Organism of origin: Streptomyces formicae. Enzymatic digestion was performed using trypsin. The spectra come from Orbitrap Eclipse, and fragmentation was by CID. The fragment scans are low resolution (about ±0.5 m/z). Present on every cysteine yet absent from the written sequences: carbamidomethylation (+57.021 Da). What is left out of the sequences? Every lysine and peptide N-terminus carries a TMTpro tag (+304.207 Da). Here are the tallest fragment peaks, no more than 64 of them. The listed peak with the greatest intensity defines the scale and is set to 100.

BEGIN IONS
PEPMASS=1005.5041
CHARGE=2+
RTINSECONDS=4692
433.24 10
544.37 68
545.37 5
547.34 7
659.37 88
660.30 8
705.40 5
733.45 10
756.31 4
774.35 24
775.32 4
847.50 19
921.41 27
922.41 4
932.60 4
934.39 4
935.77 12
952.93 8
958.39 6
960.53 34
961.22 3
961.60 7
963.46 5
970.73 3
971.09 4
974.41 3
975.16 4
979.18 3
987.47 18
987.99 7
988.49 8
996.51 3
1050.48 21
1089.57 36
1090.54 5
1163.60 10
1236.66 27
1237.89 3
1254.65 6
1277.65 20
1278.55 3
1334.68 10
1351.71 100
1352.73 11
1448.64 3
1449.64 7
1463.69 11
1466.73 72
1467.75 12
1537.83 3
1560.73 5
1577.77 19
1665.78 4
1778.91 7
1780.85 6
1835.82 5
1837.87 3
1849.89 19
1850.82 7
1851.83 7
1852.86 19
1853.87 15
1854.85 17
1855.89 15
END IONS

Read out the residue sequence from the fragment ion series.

With m/z 1005.5041 and charge 2+, the precursor has a neutral mass of 2008.994 Da.

In the y series, reading runs from the C-terminus and begins at water plus a proton (19.018):
y 544.37: +525.35 = an unassigned stretch
y 659.37: +115.00 = D
y 774.35: +114.98 = D
y 921.41: +147.06 = F
y 1050.48: +129.07 = E
y 1163.60: +113.12 = L/I
y 1277.65: +114.05 = N
y 1463.69: +186.04 = W
y 1577.77: +114.08 = N
Mass difference, last y ion to MH+: 432.23 = Q with the terminal +304.21

With a proton (1.007) as the starting point, the b ladder from the N-terminus reads:
b1 433.24: +432.23 = Q with the terminal +304.21
b2 547.34: +114.10 = N
b3 733.45: +186.11 = W
b4 847.50: +114.05 = N
b5 960.53: +113.03 = L/I
b6 1089.57: +129.04 = E
b7 1236.66: +147.09 = F
b8 1351.71: +115.05 = D
b9 1466.73: +115.02 = D
b10 1537.83: +71.10 = A
b 1665.78: +127.95 = a gap, perhaps Q, or A + G
b 1778.91: +113.13 = L/I
b 1835.82: +56.91 = G
Interval from the last b ion to the full peptide (MH+ less H2O): 156.17 = R

Reading, N- to C-terminus: QNWNLEFDDA<127.95>LGR (unresolved stretches are given as masses). I and L are not distinguished.

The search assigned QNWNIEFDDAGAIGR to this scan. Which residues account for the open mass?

127.95 Da is GA, whose residues add up to 128.059.
The whole peptide comes to 2008.993 Da, against 2008.994 measured.

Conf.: very high
Fragment assignments: 544.37 y6; 659.37 y7 +D; 774.35 y8 +D; 921.41 y9 +F; 1050.48 y10 +E; 1163.60 y11 +I; 1277.65 y12 +N; 1463.69 y13 +W; 1577.77 y14 +N; 433.24 b1 +Q; 547.34 b2 +N; 733.45 b3 +W; 847.50 b4 +N; 960.53 b5 +I; 1089.57 b6 +E; 1236.66 b7 +F; 1351.71 b8 +D; 1466.73 b9 +D; 1537.83 b10 +A; 1665.78 b12 +GA; 1778.91 b13 +I; 1835.82 b14 +G; 756.31 y8-H2O; 1560.73 y14-NH3; 1334.68 b8-NH3; 1448.64 b9-H2O; 1449.64 b9-NH3; 705.40 a3; 932.60 a5; 996.51 precursor-H2O^2; 545.37 y6+i; 660.30 y7+i; 775.32 y8+i; 922.41 y9+i; 1090.54 b6+i; 1278.55 y12+i; 1352.73 b8+i; 1467.75 b9+i